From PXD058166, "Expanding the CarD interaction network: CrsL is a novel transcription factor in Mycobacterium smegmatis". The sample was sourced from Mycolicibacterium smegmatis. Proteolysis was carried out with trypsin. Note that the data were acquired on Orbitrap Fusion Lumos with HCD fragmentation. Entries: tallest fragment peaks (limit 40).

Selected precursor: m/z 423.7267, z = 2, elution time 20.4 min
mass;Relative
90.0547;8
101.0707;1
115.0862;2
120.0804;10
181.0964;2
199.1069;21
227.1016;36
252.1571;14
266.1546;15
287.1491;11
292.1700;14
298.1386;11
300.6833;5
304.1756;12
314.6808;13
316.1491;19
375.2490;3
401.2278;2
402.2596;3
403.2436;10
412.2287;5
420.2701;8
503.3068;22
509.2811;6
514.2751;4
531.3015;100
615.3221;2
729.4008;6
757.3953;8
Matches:
#1 FRVQPEA: confident, 99%
PTMs: none | Theoretical neutral mass: 845.4396 Da | Matched intensity: 83% | Bond coverage: 5 of 6 | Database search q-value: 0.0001
Matched peaks: {"y1": 90.05, "y3": 316.15, "b2": 304.18, "b3": 403.24, "b4": 531.30, "b4^2+": 266.15, "b5^2+": 314.68, "b6": 757.40, "y3-H2O": 298.14, "b2-NH3": 287.15, "b4-NH3": 514.28, "a3": 375.25, "a4": 503.31, "a6": 729.40, "int PE-CO": 199.11, "int PE": 227.10, "immonium Q": 101.07, "immonium F": 120.08}